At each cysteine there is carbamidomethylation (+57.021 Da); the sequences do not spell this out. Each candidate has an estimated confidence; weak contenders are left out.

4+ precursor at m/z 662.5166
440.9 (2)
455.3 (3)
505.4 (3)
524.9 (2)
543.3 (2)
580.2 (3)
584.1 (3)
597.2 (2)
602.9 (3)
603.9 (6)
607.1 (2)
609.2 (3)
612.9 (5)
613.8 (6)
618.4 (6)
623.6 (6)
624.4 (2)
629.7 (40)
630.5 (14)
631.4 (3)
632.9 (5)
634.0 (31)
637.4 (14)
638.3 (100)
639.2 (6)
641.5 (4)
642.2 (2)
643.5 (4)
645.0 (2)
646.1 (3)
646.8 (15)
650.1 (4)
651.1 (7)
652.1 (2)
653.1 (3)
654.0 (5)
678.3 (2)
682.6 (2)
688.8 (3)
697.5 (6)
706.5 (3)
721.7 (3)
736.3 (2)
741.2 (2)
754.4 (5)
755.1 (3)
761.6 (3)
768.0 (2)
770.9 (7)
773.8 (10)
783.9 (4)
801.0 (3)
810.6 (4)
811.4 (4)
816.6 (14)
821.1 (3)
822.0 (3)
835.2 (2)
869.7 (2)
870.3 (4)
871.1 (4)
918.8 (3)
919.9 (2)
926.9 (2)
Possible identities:
- AEKPSALNS(ph)EEETHEQS(ph)TEQDK (prob. 0.45)
- AEKPSALNS(ph)EEETHEQST(ph)EQDK (prob. 0.20)
- AEKPSALNS(ph)EEET(ph)HEQSTEQDK (prob. 0.15)
Neutral mass: 2646.037 Da
Explained peaks for the leading candidate: b12-H3PO4^2+ (634.0) | p-H3PO4^4+ (638.3) | y19^3+ (773.8) | y20^3+ (816.6)

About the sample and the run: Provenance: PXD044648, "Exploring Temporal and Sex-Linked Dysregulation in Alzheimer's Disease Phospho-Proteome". The sample was sourced from Mus musculus. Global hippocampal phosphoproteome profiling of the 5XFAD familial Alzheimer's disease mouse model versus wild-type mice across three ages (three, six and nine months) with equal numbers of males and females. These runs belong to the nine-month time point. Proteins were digested with trypsin. Acquired on LTQ Orbitrap Elite with CID. Fragment tolerance: 0.5 m/z.